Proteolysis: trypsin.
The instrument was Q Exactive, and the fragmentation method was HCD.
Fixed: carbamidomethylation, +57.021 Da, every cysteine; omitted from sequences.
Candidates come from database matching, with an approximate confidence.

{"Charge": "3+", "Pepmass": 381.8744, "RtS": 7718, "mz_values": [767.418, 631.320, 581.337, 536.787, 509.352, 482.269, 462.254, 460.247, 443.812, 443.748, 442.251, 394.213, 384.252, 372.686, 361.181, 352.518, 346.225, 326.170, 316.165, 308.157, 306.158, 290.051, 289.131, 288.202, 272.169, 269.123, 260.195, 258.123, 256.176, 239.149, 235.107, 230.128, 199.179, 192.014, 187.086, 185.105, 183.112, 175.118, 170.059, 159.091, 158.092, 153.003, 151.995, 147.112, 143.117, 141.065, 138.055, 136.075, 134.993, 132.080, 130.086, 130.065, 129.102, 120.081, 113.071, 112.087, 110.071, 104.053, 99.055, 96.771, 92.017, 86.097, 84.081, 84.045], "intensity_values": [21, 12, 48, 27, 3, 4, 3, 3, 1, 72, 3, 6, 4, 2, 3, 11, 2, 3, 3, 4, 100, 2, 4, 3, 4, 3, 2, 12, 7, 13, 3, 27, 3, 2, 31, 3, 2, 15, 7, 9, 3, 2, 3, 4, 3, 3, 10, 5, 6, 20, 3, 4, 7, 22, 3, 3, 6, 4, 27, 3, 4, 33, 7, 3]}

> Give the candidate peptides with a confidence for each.
AWVRPLDMR
Conf.: secure, 99%

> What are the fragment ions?
86.10 imm(L/I), 104.05 imm(M), 112.09 imm(R-NH3), 158.09 y1-NH3, 159.09 imm(W), 175.12 y1, 230.13 a2, 256.18 int(VR), 258.12 b2, 289.13 y2-NH3, 306.16 y2, 316.17 y5 2+, 326.17 int(PLD), 394.21 y6 2+, 442.25 int(WVR), 443.75 y7 2+, 482.27 int(RPLD), 536.79 y8 2+, 631.32 y5

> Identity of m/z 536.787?
The identity of the m/z 536.787 peak is y8 2+: the last 8 residues (WVRPLDMR), charge 2+.

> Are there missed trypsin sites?
It has none.

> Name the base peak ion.
The ion observed at m/z 306.158 is y2. It represents the last 2 residues (MR), charge 1+.

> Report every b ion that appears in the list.
b2.